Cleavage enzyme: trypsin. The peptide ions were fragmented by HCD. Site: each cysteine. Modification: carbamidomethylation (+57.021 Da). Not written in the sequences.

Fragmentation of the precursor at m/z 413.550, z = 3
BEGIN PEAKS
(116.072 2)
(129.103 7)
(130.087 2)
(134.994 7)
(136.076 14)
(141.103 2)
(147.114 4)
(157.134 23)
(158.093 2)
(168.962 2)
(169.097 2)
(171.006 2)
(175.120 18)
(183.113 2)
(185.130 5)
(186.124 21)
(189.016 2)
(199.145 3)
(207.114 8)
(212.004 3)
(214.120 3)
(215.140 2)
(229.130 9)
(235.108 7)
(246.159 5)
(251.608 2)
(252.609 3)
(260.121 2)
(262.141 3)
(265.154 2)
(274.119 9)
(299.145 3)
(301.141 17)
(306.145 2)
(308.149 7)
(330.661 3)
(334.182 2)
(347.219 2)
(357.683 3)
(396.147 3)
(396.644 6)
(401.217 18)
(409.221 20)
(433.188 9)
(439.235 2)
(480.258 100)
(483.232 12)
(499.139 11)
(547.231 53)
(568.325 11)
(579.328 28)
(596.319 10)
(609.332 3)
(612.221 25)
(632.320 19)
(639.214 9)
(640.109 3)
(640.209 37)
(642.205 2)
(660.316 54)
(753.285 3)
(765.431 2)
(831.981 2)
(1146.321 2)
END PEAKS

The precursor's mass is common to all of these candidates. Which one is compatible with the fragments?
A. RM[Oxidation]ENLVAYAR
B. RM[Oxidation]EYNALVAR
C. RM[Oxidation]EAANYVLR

A.

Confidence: firm
Identified fragments:
480.258  y4
660.316  b5
547.231  b4
579.328  y5
409.221  y3
632.320  a5
175.120  y1
136.076  immonium Y
483.232  b4-CH4SO
596.319  b5-CH4SO
274.119  b4++
433.188  b3
229.130  y2-NH3
207.114  internal AY-CO
235.108  internal AY
246.159  y2
330.661  b5++
158.093  y1-NH3
306.145  internal AYA